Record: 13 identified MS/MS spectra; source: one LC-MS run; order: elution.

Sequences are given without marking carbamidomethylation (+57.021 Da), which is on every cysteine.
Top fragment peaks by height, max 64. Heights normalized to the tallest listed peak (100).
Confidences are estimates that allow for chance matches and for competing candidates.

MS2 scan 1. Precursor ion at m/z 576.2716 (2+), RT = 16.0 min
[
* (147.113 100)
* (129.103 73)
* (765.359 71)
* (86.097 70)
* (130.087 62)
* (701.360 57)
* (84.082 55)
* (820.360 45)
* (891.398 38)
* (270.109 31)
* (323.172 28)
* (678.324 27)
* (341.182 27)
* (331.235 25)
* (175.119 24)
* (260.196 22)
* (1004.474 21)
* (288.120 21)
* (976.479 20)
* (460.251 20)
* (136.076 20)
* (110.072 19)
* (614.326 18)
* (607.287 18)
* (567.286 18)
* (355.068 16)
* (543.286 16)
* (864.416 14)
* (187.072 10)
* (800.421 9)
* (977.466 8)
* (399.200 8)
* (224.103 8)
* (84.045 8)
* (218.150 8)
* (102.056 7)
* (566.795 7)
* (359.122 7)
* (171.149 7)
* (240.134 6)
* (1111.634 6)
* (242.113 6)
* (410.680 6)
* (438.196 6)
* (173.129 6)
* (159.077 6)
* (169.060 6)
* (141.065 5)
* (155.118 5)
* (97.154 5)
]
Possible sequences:
1) EGTVSAM[+15.9949]GVER	high, 99%
Calculated mass: 1150.5288 Da | Intensity explained: 31% | Source protein: Uncharacterized protein (Pden_4065, A1B9D7)
Explained peaks: immonium E-H2O at 84.045, a1 at 102.056, a2 at 159.077, b2-H2O at 169.060, y1 at 175.119, b2 at 187.072, b3-H2O at 270.109, b3 at 288.120, y4 at 460.251, y5-CH4SO at 543.286, y5 at 607.287, y6-CH4SO at 614.326, y6 at 678.324, y7-CH4SO at 701.360, y7 at 765.359, y8-CH4SO at 800.421

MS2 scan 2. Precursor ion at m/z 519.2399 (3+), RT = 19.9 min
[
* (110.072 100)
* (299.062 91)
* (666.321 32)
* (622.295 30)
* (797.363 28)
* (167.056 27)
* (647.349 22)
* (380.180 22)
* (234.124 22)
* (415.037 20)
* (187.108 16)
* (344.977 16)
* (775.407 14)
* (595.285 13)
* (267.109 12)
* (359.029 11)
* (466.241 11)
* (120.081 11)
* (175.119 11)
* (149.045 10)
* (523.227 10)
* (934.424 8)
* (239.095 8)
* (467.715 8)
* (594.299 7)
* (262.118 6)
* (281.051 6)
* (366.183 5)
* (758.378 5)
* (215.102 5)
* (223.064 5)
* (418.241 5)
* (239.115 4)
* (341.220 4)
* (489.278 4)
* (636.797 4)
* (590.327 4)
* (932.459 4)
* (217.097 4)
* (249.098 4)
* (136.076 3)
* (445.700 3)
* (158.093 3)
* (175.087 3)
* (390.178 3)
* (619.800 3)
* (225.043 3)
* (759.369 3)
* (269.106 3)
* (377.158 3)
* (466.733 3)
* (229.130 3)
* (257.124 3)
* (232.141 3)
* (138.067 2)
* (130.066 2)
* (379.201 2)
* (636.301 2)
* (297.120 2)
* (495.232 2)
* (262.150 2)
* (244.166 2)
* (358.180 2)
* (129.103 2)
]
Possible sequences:
1) HEQGAVHMAEGYAR	high, 99%
Calculated mass: 1554.6998 Da | Intensity explained: 49% | Source protein: Acetolactate synthase (Pden_2169, A1B417)
Explained peaks: immonium H at 110.072, immonium Y at 136.076, y1-NH3 at 158.093, y1 at 175.119, y2-NH3 at 229.130, a2 at 239.115, b2-H2O at 249.098, int QGA at 257.124, b5++ at 262.118, b2 at 267.109, int HM at 269.106, b3-H2O at 377.158, b7++ at 380.180, y7-H2O++ at 390.178, b8++ at 445.700, y4 at 466.241, y8++ at 467.715, a5 at 495.232, b5 at 523.227, a6 at 594.299, y5 at 595.285, b6 at 622.295, y12-H2O++ at 636.301, y12-NH3++ at 636.797, y6 at 666.321, y7 at 797.363, y8 at 934.424
Likely co-fragmented peptide: NFQGTASVGR, charge 2, m/z 518.76; its peaks: y2 at 232.141, y4 at 418.241, y5 at 489.278, y6 at 590.327, y7 at 647.349, y8 at 775.407

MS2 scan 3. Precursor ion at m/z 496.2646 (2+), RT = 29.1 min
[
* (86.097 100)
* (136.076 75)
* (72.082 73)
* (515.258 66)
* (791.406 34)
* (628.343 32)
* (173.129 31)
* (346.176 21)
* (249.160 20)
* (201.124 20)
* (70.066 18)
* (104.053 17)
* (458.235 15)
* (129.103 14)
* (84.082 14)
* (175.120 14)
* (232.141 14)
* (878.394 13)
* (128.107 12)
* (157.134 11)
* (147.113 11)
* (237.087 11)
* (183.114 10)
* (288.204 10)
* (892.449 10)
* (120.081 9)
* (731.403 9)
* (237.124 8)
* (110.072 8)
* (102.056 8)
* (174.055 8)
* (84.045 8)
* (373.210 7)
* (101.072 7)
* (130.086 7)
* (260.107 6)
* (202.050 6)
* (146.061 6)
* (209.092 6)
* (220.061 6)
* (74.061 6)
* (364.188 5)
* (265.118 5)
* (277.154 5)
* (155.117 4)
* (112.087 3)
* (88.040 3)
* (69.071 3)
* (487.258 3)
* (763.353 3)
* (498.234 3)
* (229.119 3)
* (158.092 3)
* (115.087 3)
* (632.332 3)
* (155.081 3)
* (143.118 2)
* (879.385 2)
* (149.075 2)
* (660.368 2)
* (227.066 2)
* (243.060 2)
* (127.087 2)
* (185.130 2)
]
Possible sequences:
1) VTYLGPEGR	high, 99%
Calculated mass: 990.5134 Da | Intensity explained: 72% | Source protein: Penicillin amidase, Cysteine peptidase, MEROPS family C59 (Pden_0911, A1B0H8)
Explained peaks: immonium P at 70.066, immonium V at 72.082, immonium T at 74.061, immonium E-H2O at 84.045, immonium L/I at 86.097, immonium E at 102.056, immonium R-NH3 at 112.087, int GP-CO at 127.087, immonium Y at 136.076, int GP at 155.081, y1-NH3 at 158.092, a2 at 173.129, y1 at 175.120, b2-H2O at 183.114, b2 at 201.124, y2 at 232.141, int TY-CO at 237.124, int YL-CO at 249.160, int TY at 265.118, int YL at 277.154, b3-H2O at 346.176, b3 at 364.188, y4 at 458.235, p-H2O++ at 487.258, y5-NH3 at 498.234, y5 at 515.258, y6 at 628.343, y7 at 791.406, y8 at 892.449

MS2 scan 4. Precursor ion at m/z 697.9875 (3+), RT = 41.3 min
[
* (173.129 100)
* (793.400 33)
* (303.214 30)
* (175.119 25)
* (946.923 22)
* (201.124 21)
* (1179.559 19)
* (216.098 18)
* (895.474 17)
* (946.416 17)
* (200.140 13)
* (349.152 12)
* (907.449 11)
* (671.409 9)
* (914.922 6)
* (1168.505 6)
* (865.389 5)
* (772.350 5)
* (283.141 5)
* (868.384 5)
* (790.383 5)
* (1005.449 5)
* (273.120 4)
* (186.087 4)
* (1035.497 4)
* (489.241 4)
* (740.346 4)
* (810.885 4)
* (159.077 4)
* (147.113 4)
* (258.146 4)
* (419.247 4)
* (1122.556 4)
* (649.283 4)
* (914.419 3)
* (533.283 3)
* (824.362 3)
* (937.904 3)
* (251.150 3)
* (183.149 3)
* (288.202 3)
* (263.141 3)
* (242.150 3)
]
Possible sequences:
1) TVYGQFVEYHTSM[+15.9949]DDKR	high, 99%
Calculated mass: 2090.9368 Da | Intensity explained: 59% | Source protein: DUF4910 domain-containing protein (Pden_0089, A1AY62)
Explained peaks: a2 at 173.129, y1 at 175.119, int GQ at 186.087, b2 at 201.124, int VY at 263.141, y2 at 303.214, int YGQ at 349.152, y10++ at 649.283, y12-CH4SO++ at 740.346, y12++ at 772.350, y7 at 868.384, y15-CH4SO++ at 914.419, y15-CH4SO++ isotope at 914.922, y15-NH3++ at 937.904, y15++ at 946.416, y15++ isotope at 946.923, y8 at 1005.449, y9 at 1168.505
Likely co-fragmented peptide: SQGSQNPYNMIR, charge 2, m/z 697.83; its peaks: b2 at 216.098, b3 at 273.120, y2 at 288.202, y3 at 419.247, y6 at 793.400, y7 at 907.449, y10 at 1179.559

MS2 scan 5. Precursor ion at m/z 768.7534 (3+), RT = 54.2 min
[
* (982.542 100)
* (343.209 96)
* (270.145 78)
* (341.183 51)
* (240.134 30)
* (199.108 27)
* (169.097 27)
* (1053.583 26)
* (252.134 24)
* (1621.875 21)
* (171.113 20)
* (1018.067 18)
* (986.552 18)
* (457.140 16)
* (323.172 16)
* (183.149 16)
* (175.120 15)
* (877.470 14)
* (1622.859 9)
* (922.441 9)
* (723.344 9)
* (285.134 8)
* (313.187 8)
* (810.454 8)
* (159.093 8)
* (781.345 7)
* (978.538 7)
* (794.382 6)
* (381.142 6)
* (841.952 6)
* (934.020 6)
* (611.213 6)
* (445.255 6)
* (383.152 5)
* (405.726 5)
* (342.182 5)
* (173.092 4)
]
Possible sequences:
1) TPAAPIAPRPQPEPAPLAADPAR	fairly high, 90%
Calculated mass: 2303.2386 Da | Intensity explained: 78% | Source protein: Putative RNA methylase (Pden_2378, A1B4M4)
Explained peaks: int PA at 169.097, a2 at 171.113, y1 at 175.120, b2 at 199.108, int PAA at 240.134, b3-H2O at 252.134, b3 at 270.145, a4 at 313.187, b4-H2O at 323.172, b4 at 341.183, y3 at 343.209, y8++ at 405.726, y8 at 810.454, y16++ at 841.952, y17++ at 877.470, y18++ at 934.020, y10 at 978.538, y19++ at 982.542, y20++ at 1018.067, y21++ at 1053.583

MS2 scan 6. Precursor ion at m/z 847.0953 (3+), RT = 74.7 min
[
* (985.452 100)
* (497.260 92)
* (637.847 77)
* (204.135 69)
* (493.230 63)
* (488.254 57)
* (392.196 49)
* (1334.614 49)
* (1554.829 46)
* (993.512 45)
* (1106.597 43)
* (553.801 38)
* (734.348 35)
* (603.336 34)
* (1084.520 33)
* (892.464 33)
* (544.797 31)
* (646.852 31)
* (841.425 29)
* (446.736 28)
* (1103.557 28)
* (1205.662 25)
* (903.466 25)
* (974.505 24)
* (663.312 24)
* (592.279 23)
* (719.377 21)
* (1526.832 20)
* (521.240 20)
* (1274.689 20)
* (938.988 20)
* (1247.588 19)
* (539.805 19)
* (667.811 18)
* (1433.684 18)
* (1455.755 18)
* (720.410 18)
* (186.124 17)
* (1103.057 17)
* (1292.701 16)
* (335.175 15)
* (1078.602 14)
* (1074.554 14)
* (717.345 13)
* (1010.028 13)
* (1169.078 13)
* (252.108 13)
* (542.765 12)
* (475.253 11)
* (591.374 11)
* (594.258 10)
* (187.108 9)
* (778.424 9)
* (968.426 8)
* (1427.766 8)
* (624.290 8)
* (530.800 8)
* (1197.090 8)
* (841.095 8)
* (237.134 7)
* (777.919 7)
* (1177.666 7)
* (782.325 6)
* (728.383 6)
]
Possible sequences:
1) RLHALEGDTIVSYVHNAAAEGMGK	high, 99%
Calculated mass: 2538.2649 Da | Intensity explained: 96% | Source protein: Elongation factor Ts (tsf, A1B8E8)
Explained peaks: y2-H2O at 186.124, y2-NH3 at 187.108, y2 at 204.135, int VH at 237.134, int HN at 252.108, y3 at 335.175, y4 at 392.196, b8++ at 446.736, b9-H2O++ at 488.254, y10++ at 493.230, b9++ at 497.260, y5 at 521.240, y11++ at 542.765, b10-H2O++ at 544.797, b10++ at 553.801, b5 at 591.374, y6 at 592.279, b11++ at 603.336, y12++ at 624.290, b12-H2O++ at 637.847, b12++ at 646.852, y7 at 663.312, y13++ at 667.811, y14++ at 717.345, b13-H2O++ at 719.377, b6 at 720.410, b13++ at 728.383, y8 at 734.348, b14++ at 777.919, b14++ isotope at 778.424, p-H2O+++ at 841.095, p-NH3+++ at 841.425, b8 at 892.464, b16++ at 903.466, b17++ at 938.988, y10-NH3 at 968.426, b18++ at 974.505, y10 at 985.452, b9 at 993.512, b19++ at 1010.028, b20++ at 1074.554, a10 at 1078.602, y11 at 1084.520, b21++ at 1103.057, b21++ isotope at 1103.557, b10 at 1106.597, a11 at 1177.666, b23++ at 1197.090, b11 at 1205.662, y12 at 1247.588, b12-H2O at 1274.689, b12 at 1292.701, y13 at 1334.614, a13 at 1427.766, y14 at 1433.684, b13 at 1455.755, a14 at 1526.832, b14 at 1554.829

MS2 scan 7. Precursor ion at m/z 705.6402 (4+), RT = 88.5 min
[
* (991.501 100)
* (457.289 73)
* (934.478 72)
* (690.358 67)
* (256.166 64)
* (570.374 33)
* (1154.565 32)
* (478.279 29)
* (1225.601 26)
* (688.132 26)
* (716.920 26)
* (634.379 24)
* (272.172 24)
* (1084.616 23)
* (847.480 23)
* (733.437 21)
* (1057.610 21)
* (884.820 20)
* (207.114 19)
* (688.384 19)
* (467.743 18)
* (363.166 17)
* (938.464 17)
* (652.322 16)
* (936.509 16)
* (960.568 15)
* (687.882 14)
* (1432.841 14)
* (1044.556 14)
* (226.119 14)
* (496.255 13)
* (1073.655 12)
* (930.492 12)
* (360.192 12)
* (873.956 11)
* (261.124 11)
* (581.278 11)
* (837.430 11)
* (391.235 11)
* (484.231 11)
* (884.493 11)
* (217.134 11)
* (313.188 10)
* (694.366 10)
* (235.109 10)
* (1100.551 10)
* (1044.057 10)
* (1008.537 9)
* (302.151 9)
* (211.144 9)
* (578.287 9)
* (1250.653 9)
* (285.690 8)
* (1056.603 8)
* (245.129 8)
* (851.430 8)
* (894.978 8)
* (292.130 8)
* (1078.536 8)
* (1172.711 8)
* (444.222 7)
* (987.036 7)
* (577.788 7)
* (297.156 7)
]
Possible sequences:
1) APGAFAHPTVTTVHPYVLLNYLGKPR	high, 99%
Calculated mass: 2818.5283 Da | Intensity explained: 43% | Source protein: Oligoendopeptidase, pepF/M3 family (Pden_1832, A1B335)
Explained peaks: b3 at 226.119, y2 at 272.172, y5++ at 285.690, b4 at 297.156, int PYV at 360.192, b5 at 444.222, y4 at 457.289, y12+++ at 478.279, y5 at 570.374, b7 at 652.322, y25++++ at 687.882, y25++++ isotope at 688.132, y25++++ 2nd isotope at 688.384, b14++ at 694.366, y12++ at 716.920, y6 at 733.437, y7 at 847.480, b17++ at 873.956, y24+++ at 884.493, y24+++ isotope at 884.820, b18++ at 930.492, y8 at 960.568, b19++ at 987.036, b20++ at 1044.057, b20++ isotope at 1044.556, y9 at 1073.655, y19++ at 1084.616, y10 at 1172.711, b13 at 1250.653, y12 at 1432.841
Likely co-fragmented peptide: AIAYGPFPDGFVR, charge 2, m/z 705.36; its peaks: b3 at 256.166, y6 at 690.358, y7 at 837.430, y8 at 934.478, y9 at 991.501, y10 at 1154.565, y11 at 1225.601

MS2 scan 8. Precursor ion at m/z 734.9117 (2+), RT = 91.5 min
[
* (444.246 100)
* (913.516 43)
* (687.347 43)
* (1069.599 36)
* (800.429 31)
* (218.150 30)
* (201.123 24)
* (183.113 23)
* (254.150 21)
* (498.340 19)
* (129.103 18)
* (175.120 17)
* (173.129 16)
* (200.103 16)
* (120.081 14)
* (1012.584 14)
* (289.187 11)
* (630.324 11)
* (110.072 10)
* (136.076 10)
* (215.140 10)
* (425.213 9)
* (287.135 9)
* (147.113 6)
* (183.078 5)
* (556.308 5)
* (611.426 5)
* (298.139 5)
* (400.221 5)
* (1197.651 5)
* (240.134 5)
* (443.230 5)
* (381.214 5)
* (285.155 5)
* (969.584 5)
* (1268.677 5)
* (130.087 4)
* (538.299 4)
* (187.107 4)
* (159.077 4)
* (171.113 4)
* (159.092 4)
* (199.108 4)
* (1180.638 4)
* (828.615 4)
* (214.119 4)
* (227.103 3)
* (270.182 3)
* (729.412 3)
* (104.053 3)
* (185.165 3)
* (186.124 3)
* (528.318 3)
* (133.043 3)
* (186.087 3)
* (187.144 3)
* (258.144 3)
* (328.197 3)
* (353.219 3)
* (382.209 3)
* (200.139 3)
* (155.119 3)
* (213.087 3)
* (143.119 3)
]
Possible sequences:
1) LSAQGVLLGWPEAK	high, 99%
Calculated mass: 1467.8086 Da | Intensity explained: 74% | Source protein: Ppx/GppA phosphatase (Pden_1303, A1B1L4)
Explained peaks: y1-H2O at 129.103, y1-NH3 at 130.087, int LG-CO at 143.119, y1 at 147.113, int SA at 159.077, immonium W at 159.092, int LG at 171.113, a2 at 173.129, b2-H2O at 183.113, int QG at 186.087, int PE-CO at 199.108, int AQ at 200.103, y2-H2O at 200.139, b2 at 201.123, y2 at 218.150, int PE at 227.103, b3-H2O at 254.150, int GVL at 270.182, int QGV at 285.155, int SAQ at 287.135, int PEA at 298.139, b4-H2O at 382.209, b4 at 400.221, y4 at 444.246, a6 at 528.318, b6-H2O at 538.299, b6 at 556.308, y5 at 630.324, y6 at 687.347, y7 at 800.429, y8 at 913.516, y9 at 1012.584, y10 at 1069.599, y11-NH3 at 1180.638, y11 at 1197.651

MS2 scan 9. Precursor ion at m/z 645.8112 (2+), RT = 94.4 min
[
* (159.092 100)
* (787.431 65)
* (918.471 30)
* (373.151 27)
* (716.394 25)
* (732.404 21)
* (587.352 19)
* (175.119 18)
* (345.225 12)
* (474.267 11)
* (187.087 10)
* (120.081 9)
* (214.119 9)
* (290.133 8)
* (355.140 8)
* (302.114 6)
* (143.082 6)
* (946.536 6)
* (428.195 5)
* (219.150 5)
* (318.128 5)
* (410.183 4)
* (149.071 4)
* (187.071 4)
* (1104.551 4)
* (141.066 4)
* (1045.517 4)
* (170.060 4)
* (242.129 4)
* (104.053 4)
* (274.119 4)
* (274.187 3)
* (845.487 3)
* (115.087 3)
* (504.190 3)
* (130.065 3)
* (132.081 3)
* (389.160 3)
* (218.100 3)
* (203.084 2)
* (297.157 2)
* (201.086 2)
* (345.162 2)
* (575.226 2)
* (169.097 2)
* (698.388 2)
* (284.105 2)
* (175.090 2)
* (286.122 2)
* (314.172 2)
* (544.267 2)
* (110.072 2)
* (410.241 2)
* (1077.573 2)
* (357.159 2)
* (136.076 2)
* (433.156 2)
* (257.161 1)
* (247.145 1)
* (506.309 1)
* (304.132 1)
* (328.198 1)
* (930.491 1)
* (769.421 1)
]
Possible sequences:
1) ADWMAELEAVR	high, 99%
Calculated mass: 1289.6074 Da | Intensity explained: 73% | Source protein: Aromatic-amino-acid aminotransferase (tyrB, P95468)
Explained peaks: immonium M at 104.053, immonium W at 159.092, int MA-CO at 175.090, y1 at 175.119, b2 at 187.071, int AE at 201.086, int MA at 203.084, y2-NH3 at 257.161, int DW-CO at 274.119, y2 at 274.187, int WM-CO at 290.133, int DW at 302.114, int AEL at 314.172, int WM at 318.128, y3-NH3 at 328.198, y3 at 345.225, b3-H2O at 355.140, b3 at 373.151, int DWM at 433.156, y4 at 474.267, b4 at 504.190, y9-NH3++ at 544.267, b5 at 575.226, y5 at 587.352, y6-H2O at 698.388, y6 at 716.394, y7-H2O at 769.421, y7 at 787.431, y8 at 918.471, y9 at 1104.551
Likely co-fragmented peptide: AAAMTIPEIFAR, charge 2, m/z 645.85; its peaks: b2 at 143.082, b3 at 214.119, b4 at 345.162, y4 at 506.309, y6 at 732.404, y7 at 845.487, y8 at 946.536, y9 at 1077.573

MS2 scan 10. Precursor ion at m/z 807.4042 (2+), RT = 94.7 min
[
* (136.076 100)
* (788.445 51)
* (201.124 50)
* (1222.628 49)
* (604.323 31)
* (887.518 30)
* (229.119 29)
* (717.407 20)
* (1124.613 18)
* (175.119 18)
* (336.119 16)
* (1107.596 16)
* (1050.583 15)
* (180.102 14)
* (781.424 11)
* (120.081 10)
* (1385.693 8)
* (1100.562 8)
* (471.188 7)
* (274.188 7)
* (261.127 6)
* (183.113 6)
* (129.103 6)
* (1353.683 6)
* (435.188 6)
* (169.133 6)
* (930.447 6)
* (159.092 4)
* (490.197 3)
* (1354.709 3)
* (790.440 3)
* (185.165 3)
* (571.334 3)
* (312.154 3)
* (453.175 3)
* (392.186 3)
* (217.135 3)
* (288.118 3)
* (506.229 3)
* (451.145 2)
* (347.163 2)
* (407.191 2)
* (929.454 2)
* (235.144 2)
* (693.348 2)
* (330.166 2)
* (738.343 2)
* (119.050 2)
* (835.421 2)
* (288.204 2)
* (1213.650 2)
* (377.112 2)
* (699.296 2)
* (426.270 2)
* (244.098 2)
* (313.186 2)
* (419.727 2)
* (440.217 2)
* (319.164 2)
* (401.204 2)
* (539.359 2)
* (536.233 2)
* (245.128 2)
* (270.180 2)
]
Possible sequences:
1) DLYDGYVALGCVIR	high, 99%
Calculated mass: 1612.7919 Da | Intensity explained: 70% | Source protein: 6,7-dimethyl-8-ribityllumazine synthase (ribH, A1B2B0)
Explained peaks: immonium Y at 136.076, y1 at 175.119, a2 at 201.124, b2 at 229.119, y2 at 288.204, int YDG at 336.119, b3 at 392.186, int DGYV at 435.188, y5 at 604.323, y12++ at 693.348, y6 at 717.407, y7 at 788.445, y8 at 887.518, y9 at 1050.583, y10 at 1107.596, y11 at 1222.628, y12 at 1385.693

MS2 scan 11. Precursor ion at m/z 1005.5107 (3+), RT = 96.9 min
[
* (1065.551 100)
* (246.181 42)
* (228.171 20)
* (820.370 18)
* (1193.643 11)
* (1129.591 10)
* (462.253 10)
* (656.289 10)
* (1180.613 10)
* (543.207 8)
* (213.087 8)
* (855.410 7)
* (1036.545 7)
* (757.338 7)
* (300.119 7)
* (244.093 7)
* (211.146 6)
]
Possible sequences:
1) GADPDSLTWHTLEGIEVKPLYTETDVK	fairly high, 90%
Calculated mass: 3013.4920 Da | Intensity explained: 90% | Source protein: Methylmalonyl-CoA mutase (Pden_3681, A1B8A4)
Explained peaks: int PL at 211.146, int DP at 213.087, y2-H2O at 228.171, b3 at 244.093, y2 at 246.181, int PDS at 300.119, y4 at 462.253, b6 at 543.207, b7 at 656.289, b8 at 757.338, y7 at 855.410, y18++ at 1036.545, y9 at 1065.551, y19++ at 1129.591, y10 at 1193.643

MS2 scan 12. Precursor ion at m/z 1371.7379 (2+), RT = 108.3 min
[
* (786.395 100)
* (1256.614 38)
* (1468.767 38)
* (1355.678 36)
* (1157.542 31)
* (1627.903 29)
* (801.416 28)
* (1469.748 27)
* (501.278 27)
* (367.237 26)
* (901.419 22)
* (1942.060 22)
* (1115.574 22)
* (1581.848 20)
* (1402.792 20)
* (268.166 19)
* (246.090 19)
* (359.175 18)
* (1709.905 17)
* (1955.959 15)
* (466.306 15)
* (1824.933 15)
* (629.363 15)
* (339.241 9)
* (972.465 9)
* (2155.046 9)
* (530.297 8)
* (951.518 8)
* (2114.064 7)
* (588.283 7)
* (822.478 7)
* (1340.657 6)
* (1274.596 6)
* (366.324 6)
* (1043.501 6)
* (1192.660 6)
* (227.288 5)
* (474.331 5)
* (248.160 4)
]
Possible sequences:
1) VPGIVYGDGKEPQPIQIEFNSLLTK	fairly high, 90%
Calculated mass: 2741.4640 Da | Intensity explained: 33% | Source protein: Large ribosomal subunit protein bL25 (rplY, A1B9E9)
Explained peaks: y2 at 248.160, int PGI at 268.166, a4 at 339.241, b4 at 367.237, b5 at 466.306, y4 at 474.331, int PGIVY at 530.297, b6 at 629.363, b8 at 801.416, y7 at 822.478, y8 at 951.518, b11 at 1115.574, y10 at 1192.660, y12 at 1402.792, y14 at 1627.903, y17 at 1942.060
Likely co-fragmented peptide: NMITGAAQMDGAILVVNAADGPMPQTR, charge 2, m/z 1371.67; its peaks: b2 at 246.090, b3 at 359.175, y4 at 501.278, b6 at 588.283, y7 at 786.395, y8 at 901.419, y9 at 972.465, y10 at 1043.501, y11 at 1157.542, y12 at 1256.614, b13 at 1274.596, y13 at 1355.678, y14 at 1468.767, y15 at 1581.848, y17 at 1709.905, y18 at 1824.933, y19 at 1955.959

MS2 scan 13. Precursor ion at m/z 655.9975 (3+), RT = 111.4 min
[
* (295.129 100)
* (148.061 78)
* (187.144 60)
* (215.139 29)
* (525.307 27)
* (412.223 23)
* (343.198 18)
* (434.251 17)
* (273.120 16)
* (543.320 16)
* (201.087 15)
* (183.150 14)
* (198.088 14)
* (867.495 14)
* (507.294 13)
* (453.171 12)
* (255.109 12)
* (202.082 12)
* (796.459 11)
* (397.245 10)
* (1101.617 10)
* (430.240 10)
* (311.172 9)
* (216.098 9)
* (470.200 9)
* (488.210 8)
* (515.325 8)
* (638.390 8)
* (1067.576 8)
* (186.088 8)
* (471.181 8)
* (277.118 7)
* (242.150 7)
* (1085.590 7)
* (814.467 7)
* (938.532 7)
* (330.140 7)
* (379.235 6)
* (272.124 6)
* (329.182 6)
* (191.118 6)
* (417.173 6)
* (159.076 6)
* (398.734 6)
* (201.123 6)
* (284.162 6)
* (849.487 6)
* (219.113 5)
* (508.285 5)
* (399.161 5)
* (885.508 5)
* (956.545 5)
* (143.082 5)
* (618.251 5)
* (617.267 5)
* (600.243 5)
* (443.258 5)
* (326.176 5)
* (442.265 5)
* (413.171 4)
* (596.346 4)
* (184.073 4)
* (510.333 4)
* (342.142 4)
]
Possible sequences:
1) TLQSILGTAAEVGSANSAFE	fairly high, 90%
Calculated mass: 1964.9691 Da | Intensity explained: 75% | Source protein: Polysaccharide export protein (Pden_1559, A1B2B5)
Explained peaks: int AA at 143.082, y1 at 148.061, int GT at 159.076, int NS-H2O at 184.073, int AN at 186.088, a2 at 187.144, int AF-CO at 191.118, int QS-H2O at 198.088, int AE at 201.087, int SI at 201.123, int NS at 202.082, b2 at 215.139, int QS at 216.098, int AF at 219.113, int LQ at 242.150, int SAN-H2O at 255.109, int AAE at 272.124, int SAN at 273.120, y2-H2O at 277.118, y2 at 295.129, int LQS-H2O at 311.172, b3-NH3 at 326.176, int LQS at 329.182, int GSAN at 330.140, b3 at 343.198, b4-H2O at 412.223, int LQSI at 442.265, b5-H2O at 525.307, b5 at 543.320, b6-H2O at 638.390, b8-H2O at 796.459, b8 at 814.467, b9-H2O at 867.495, b9 at 885.508, b10-H2O at 938.532, b10 at 956.545, b11-H2O at 1067.576, b11 at 1085.590

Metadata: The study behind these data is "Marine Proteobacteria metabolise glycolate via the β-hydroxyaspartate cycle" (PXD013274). The sample is from Paracoccus denitrificans PD1222. Experimental condition: strain: PD1222; material: cells; time: mid-exponential phase; extract: SDS lysate, tryptic peptides (SP3). Proteins were digested with trypsin. Data were collected on Q Exactive.